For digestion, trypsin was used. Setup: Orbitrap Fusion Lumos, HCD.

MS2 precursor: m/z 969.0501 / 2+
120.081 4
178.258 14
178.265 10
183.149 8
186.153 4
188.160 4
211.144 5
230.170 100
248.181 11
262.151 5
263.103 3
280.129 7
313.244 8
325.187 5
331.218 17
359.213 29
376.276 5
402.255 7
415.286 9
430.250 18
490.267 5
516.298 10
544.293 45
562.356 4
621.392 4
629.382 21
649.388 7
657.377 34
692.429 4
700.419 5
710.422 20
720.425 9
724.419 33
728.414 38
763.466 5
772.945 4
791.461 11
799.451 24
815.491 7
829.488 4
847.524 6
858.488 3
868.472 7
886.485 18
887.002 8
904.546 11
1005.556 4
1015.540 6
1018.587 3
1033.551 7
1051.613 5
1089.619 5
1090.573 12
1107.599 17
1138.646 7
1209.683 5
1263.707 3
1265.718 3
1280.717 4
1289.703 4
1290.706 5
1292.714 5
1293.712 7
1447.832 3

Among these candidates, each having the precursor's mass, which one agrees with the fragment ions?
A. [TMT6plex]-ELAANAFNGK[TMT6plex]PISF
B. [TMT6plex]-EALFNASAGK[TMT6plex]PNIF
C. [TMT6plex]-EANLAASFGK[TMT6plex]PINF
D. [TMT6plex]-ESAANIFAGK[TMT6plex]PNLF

It is C, [TMT6plex]-EANLAASFGK[TMT6plex]PINF. b and y ions with a match: 5 for A, 10 for B, 21 for C and 9 for D.

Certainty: almost certain, 99%
Annotation: 120.081 is Imm-F; 183.149 is int PI-CO; 211.144 is int PI; 230.170 is intact tag; 263.103 is y2-NH3; 280.129 is y2; 325.187 is int PIN; 331.218 is a1; 359.213 is b1; 402.255 is a2; 415.286 is int GK[TMT6plex]; 430.250 is b2; 490.267 is y4; 516.298 is a3; 544.293 is b3; 562.356 is int FGK[TMT6plex]; 629.382 is a4; 649.388 is int SFGK[TMT6plex]; 657.377 is b4; 700.419 is a5; 724.419 is b10^2; 728.414 is b5; 772.945 is b11^2; 799.451 is b6; 829.488 is b12^2; 847.524 is y5; 858.488 is a7; 868.472 is b7-H2O; 886.485 is b7; 904.546 is y6; 1005.556 is a8; 1015.540 is b8-H2O; 1033.551 is b8; 1051.613 is y7; 1090.573 is b9; 1138.646 is y8; 1209.683 is y9; 1280.717 is y10; 1447.832 is b10